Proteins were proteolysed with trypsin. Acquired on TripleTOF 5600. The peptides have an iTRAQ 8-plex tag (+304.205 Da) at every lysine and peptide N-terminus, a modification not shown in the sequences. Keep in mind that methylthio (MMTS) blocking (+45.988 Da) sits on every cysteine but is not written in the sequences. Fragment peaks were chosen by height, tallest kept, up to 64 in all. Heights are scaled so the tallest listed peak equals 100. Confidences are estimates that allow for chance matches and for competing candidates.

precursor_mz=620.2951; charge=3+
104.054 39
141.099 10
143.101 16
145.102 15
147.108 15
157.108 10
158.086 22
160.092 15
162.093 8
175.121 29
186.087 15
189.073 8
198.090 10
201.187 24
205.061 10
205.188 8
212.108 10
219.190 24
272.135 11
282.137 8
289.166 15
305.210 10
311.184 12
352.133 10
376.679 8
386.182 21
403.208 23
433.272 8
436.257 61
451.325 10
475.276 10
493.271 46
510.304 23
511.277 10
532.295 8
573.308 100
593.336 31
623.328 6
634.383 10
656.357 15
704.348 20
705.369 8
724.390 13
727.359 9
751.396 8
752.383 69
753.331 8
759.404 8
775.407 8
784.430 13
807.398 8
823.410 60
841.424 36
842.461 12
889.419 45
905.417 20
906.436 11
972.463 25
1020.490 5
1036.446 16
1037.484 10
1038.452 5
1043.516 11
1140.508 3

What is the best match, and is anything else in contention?
MGQMAM[+15.9949]GGAMGINNR (prob. 0.98)

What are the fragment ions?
[(104.054, "imm. M"), (157.108, "y1-H2O"), (175.121, "y1"), (186.087, "internal-GQ"), (272.135, "y2-NH3"), (289.166, "y2"), (386.182, "y3-NH3"), (403.208, "y3"), (436.257, "b1"), (493.271, "b2"), (573.308, "y5"), (593.336, "a3"), (704.348, "y6"), (752.383, "b4"), (823.410, "b5"), (889.419, "y9"), (972.463, "y10-CH4SO"), (1020.490, "b8-CH4SO"), (1036.446, "y10")]

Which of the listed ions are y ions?
y1, y2, y3, y5, y6, y9 and y10.